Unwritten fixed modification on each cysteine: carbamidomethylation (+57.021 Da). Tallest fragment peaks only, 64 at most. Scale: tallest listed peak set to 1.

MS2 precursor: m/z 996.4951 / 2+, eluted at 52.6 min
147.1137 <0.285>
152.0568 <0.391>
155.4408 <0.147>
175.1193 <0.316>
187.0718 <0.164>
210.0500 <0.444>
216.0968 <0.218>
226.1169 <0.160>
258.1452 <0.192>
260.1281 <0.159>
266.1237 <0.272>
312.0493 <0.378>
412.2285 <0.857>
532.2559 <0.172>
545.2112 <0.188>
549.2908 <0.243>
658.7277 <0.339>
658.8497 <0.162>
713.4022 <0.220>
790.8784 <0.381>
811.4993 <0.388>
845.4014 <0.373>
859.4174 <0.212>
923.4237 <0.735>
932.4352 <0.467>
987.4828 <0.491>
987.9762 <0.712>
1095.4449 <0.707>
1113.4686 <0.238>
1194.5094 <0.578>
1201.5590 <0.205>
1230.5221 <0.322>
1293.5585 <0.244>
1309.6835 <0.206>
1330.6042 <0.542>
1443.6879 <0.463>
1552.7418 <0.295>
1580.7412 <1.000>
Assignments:
y1	147.11
b2	216.10
y2-17	258.15
internal HQ	266.12
y3	412.23
y4-17	532.26
y4	549.29
b6	713.40
b13(2+)	790.88
b14(2+)	859.42
b15(2+)	923.42
p-18(2+)	987.48
p-17(2+)	987.98
b10	1201.56
b11	1330.60
b12	1443.69
b13	1580.74
ID: NTLRLDEETEELHHQK [99%]
Modified residues: none | Elemental formula: C83H134N26O31 | Theoretical neutral mass: 1990.9708 Da | Error: +2.4 ppm | Share of listed intensity explained: 52% | Taxon: Caenorhabditis elegans | Neutral mass: 1990.976 Da

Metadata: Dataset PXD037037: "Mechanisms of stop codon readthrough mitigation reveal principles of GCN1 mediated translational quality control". The study covers Caenorhabditis elegans and Homo sapiens. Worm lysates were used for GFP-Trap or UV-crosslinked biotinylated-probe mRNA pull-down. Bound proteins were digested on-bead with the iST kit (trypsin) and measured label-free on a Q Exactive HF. For digestion, trypsin was used. Recorded with HCD fragmentation (instrument: Q Exactive HF).